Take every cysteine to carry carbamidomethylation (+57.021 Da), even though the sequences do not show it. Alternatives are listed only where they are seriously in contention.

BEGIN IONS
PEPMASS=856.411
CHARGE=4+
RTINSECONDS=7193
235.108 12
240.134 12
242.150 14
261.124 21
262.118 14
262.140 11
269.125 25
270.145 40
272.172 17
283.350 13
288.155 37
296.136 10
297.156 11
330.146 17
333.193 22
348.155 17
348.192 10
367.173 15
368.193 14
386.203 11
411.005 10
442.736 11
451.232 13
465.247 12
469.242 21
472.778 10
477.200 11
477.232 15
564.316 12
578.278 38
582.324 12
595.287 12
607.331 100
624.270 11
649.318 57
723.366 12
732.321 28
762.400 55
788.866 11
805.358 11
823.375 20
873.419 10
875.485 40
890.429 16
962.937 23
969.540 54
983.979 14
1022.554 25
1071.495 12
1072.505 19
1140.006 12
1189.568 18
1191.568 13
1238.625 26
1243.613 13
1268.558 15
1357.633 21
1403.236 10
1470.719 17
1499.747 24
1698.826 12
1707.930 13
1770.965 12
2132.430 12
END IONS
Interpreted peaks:
262.140 → y2+ +DK
477.232 → y5+ +GSA
578.278 → y6+ +T
649.318 → y7+ +A
762.400 → y8+ +L
875.485 → y9+ +I
1022.554 → y10+ +F
1238.625 → y12+ +SE
296.136 → b3+ +ASH
367.173 → b4+ +A
1189.568 → b12+
595.287 → b12++
732.321 → b14++ +NC
788.866 → b15++ +L
962.937 → b18++ +SFN
823.375 → b16-H2O++
330.146 → internal-PYS-H2O
348.155 → internal-PYS
348.192 → internal-LSF
477.200 → internal-PYSE
624.270 → internal-PYSEF
First choice: ASHAVDAHTAEVNCLSFNPYSEFILATGSADK
Certainty: 90%
Formula: C149H224N40O51S
Cleavages seen: 14 of 31
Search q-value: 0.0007
Source protein: Histone-binding protein RBBP4-like N-terminal domain-containing protein (rbb4l, A0A8P4KM68)
Taxon: Dicentrarchus labrax
Neutral mass: 3421.615 Da
Order not shown by the fragments: A1-H3, V5-V12, N13-C14, S16-N18, P19-Y20, S21-E22, G28-A30, D31-K32

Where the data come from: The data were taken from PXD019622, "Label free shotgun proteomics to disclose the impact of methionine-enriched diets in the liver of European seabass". Species: Dicentrarchus labrax. Recorded for this sample: material: liver; time: 85 days of feeding. The proteins underwent trypsin digestion. MS used: Q Exactive.